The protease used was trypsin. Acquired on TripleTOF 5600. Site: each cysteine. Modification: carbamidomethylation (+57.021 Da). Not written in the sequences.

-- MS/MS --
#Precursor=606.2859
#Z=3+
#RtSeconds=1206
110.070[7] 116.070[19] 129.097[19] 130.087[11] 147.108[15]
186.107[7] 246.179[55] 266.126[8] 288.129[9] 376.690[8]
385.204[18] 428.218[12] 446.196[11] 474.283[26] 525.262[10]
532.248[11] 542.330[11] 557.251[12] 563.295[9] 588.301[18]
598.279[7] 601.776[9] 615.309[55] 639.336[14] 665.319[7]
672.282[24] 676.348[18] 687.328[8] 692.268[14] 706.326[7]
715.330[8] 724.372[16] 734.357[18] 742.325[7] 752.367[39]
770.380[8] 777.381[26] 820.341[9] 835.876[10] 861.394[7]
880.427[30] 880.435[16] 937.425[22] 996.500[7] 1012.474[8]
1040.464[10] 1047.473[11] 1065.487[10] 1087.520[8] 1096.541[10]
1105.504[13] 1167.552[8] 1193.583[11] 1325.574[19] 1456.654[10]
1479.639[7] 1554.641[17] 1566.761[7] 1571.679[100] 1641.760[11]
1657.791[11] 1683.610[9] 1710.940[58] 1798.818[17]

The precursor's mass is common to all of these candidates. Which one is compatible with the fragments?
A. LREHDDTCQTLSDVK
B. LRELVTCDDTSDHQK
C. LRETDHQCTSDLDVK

C

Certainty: very strong, 99%
What each peak is: b13 (1571.679), b5 (615.309), y2 (246.179), b6 (752.367), b7 (880.427), y4 (474.283), b11^2 (672.282), y8 (937.425), b11-H2O (1325.574), y6 (676.348), b6-H2O (734.357), b13-NH3 (1554.641), a6 (724.372), y1-NH3 (130.087), y9-H2O (1047.473), y9 (1065.487), b12 (1456.654), b14^2 (835.876), b8 (1040.464), y10^2 (601.776), HQ internal (266.126), b6^2 (376.690), b5-NH3 (598.279), immonium H (110.070)